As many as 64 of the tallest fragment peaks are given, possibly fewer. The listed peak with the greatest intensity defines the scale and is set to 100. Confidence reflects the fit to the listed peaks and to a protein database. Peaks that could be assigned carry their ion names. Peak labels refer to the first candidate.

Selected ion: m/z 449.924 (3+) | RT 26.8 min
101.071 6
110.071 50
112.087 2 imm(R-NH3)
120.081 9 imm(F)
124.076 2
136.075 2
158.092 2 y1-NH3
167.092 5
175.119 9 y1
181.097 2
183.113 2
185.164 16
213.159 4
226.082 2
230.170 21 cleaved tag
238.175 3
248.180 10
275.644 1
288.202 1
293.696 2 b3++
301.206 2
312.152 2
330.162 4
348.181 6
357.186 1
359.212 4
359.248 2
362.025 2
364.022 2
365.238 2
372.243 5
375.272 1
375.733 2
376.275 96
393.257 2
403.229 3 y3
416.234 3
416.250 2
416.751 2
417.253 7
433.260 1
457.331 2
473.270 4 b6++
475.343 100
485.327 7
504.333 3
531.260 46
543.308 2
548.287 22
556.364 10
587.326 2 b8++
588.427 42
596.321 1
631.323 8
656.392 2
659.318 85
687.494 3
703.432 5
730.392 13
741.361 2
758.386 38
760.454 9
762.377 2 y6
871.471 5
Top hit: (tmt)-SLRPFDVER
Probability correct: 80%
Lower-ranked matches: something else (20%)

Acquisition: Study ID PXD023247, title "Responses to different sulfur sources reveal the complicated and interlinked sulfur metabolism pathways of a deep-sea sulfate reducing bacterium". Organism: Oceanidesulfovibrio marinus. Recorded for this sample: run type: fraction series; strain: CS1; material: cells. The protein sample was treated with trypsin for digestion. Acquisition: HCD on Q Exactive Plus.